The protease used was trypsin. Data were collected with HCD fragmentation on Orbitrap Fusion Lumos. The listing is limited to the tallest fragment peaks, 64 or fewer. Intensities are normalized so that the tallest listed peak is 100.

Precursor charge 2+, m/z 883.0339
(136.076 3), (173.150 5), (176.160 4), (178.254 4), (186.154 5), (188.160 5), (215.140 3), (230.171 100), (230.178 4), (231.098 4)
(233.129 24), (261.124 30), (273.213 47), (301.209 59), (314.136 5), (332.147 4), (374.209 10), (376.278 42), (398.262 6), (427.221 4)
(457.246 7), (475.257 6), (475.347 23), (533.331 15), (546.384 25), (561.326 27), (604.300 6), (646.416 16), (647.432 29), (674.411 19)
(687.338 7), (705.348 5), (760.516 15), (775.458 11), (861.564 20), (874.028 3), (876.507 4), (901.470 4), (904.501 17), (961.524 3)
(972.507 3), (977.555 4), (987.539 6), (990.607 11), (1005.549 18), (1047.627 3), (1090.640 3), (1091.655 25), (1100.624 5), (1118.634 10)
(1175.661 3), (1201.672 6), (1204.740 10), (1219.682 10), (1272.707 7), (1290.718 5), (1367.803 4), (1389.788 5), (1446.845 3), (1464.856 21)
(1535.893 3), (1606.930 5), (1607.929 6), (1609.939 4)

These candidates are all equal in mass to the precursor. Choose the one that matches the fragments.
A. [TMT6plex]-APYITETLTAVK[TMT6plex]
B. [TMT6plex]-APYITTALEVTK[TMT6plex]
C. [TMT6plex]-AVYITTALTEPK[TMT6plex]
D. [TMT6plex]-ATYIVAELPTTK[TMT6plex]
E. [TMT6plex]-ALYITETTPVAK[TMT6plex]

[TMT6plex]-APYITETLTAVK[TMT6plex], choice A.

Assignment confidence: 99%
Ions assigned: 136.08 [imm(Y)]; 215.14 [internal IT]; 230.17 [whole tag]; 231.10 [internal TE]; 233.13 [internal PY-CO]; 261.12 [internal PY]; 273.21 [a1]; 301.21 [b1]; 314.14 [internal TET-H2O]; 332.15 [internal TET]; 374.21 [internal PYI]; 376.28 [y1]; 398.26 [b2]; 475.26 [internal PYIT]; 475.35 [y2]; 533.33 [a3]; 546.38 [y3]; 561.33 [b3]; 604.30 [internal PYITE]; 646.42 [a4]; 647.43 [y4]; 674.41 [b4]; 705.35 [internal PYITET]; 760.52 [y5]; 775.46 [b5]; 861.56 [y6]; 874.03 [precursor-H2O^2]; 876.51 [a6]; 904.50 [b6]; 977.56 [a7]; 987.54 [b7-H2O]; 990.61 [y7]; 1005.55 [b7]; 1090.64 [a8]; 1091.66 [y8]; 1100.62 [b8-H2O]; 1118.63 [b8]; 1201.67 [b9-H2O]; 1204.74 [y9]; 1219.68 [b9]; 1272.71 [b10-H2O]; 1290.72 [b10]; 1367.80 [y10]; 1389.79 [b11]; 1446.85 [y11-H2O]; 1464.86 [y11]